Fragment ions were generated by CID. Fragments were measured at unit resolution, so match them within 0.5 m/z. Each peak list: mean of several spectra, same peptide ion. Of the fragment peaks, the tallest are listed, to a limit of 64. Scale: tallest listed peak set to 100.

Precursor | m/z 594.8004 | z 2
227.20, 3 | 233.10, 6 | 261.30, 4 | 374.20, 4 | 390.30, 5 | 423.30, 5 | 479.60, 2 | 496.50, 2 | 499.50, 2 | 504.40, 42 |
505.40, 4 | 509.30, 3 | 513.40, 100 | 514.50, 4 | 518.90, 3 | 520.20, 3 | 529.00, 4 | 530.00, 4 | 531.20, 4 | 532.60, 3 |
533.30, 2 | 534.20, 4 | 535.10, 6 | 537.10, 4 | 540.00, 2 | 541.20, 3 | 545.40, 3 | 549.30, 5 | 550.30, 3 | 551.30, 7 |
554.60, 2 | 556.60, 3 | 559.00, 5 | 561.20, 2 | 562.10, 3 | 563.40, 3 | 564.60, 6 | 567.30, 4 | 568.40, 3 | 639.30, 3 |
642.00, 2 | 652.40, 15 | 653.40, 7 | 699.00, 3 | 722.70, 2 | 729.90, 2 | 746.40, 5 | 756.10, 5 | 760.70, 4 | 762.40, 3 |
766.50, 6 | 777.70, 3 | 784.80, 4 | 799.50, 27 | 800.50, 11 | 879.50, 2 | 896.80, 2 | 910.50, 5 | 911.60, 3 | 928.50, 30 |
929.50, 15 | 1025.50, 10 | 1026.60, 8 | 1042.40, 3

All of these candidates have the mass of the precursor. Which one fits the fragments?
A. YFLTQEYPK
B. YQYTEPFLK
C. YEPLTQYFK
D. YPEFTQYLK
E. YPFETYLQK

D. How many b and y ions does each candidate match? 4 for A, 6 for B, 6 for C, 12 for D and 8 for E.

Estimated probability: 99%
Ions assigned:
ion	m/z
y3 +YLK	423.30
y4 +Q	551.30
y5 +T	652.40
y6 +F	799.50
y7 +E	928.50
y8++ +P	513.40
b2 +YP	261.30
b3 +E	390.30
b6 +FTQ	766.50
b8 +YL	1042.40
y7-H2O	910.50
y8-H2O++	504.40
a2	233.10
y8 or b8-NH3	1025.50
y5 13C	653.40
y6 13C	800.50
y7-H2O 13C	911.60